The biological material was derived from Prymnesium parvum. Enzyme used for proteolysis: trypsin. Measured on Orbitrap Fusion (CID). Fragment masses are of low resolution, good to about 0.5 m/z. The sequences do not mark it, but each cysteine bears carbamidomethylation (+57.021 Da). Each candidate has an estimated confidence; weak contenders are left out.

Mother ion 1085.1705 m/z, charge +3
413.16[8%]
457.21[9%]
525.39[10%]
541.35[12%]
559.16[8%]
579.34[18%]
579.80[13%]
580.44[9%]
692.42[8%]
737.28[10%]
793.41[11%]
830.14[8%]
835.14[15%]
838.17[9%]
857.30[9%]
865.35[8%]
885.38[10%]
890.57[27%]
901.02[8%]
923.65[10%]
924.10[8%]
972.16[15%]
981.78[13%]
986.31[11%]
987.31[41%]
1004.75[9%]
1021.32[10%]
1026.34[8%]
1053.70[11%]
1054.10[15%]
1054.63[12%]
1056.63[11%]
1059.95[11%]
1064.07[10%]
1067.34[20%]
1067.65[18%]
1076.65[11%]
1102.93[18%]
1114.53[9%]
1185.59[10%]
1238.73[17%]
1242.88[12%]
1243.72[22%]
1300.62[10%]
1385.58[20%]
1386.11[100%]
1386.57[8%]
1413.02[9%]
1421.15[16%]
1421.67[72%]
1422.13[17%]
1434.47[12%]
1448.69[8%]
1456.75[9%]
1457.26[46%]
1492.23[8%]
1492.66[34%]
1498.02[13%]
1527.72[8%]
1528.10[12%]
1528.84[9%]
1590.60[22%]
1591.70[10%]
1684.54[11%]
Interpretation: AQAAAAGNDDMMGGM[Oxidation]GMSPNLEINPTHPVVLK [60%]; alternatively AQAAAAGNDDMMGGMGM[Oxidation]SPNLEINPTHPVVLK [25%]; alternatively AQAAAAGNDDMM[Oxidation]GGMGMSPNLEINPTHPVVLK [10%]; alternatively AQAAAAGNDDM[Oxidation]MGGMGMSPNLEINPTHPVVLK [10%]
Taxon: Prymnesium parvum; Neutral mass: 3252.490 Da
Peak identities (first sequence): 1386.11 [y(26)²⁺] | 1492.66 [y(29)²⁺] | 890.57 [y(8)] | 1421.15 [y(27)²⁺] | 1054.10 [y(20)²⁺] | 1498.02 [b(30)²⁺] | 1242.88 [y(23)²⁺] | 1528.10 [y(30)²⁺] | 541.35 [b(7)] | 793.41 [y(7)] | 1059.95 [b(22)-H2O²⁺] | 923.65 [y(17)²⁺] | 885.38 [b(10)] | 1456.75 [y(28)²⁺ or y(13)-NH3] | 1004.75 [y(9) or b(21)²⁺] | 413.16 [b(5)] | 692.42 [y(6)] | 559.16 [y(10)²⁺]